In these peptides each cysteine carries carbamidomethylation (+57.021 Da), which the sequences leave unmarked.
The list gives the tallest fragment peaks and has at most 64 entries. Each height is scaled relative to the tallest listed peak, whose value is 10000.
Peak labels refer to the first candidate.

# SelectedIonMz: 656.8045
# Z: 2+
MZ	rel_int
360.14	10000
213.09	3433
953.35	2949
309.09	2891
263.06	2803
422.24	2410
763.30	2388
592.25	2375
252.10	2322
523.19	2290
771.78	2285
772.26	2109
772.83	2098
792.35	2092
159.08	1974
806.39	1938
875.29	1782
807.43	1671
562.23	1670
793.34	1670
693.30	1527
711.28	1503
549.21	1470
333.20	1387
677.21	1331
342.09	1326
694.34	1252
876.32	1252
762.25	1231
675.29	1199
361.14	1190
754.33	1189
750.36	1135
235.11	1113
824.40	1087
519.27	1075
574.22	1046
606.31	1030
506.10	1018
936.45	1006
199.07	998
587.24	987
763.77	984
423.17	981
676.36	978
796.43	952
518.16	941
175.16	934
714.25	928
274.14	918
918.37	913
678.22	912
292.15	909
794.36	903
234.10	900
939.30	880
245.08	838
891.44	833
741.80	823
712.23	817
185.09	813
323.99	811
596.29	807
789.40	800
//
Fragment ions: 263.06 y2, 360.14 y3, 891.44 y8, 252.10 b2, 309.09 b3, 422.24 b4, 523.19 b5, 711.28 b7, 824.40 b8, 953.35 b9, 245.08 y2-H2O, 342.09 y3-H2O, 772.26 y7-H2O, 234.10 b2-H2O, 235.11 b2-NH3, 292.15 b3-NH3, 592.25 b6-H2O, 693.30 b7-H2O, 806.39 b8-H2O, 936.45 b9-NH3, 361.14 y3 M+1, 712.23 b7 M+1
Suggested sequence: NHGLTSTIEPDE
Est. probability: 0.99
Modifications: none; Formula: C54H85N15O23; Precursor error: +0.1 ppm; Share of listed intensity explained: 46%; Bonds covered: 8 of 11; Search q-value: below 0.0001; Protein's organism: Trichodesmium erythraeum; Measured neutral mass: 1311.594 Da; Stretches of unproven order: N1-H2, S6-T7, D11-E12

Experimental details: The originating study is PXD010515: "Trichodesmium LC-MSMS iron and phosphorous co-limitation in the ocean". Sample from Trichodesmium erythraeum IMS101. Experimental condition: strain: IMS101. Protein digestion was performed with trypsin. Instrument of acquisition: Orbitrap Fusion. Fragment tolerance: 0.5 m/z.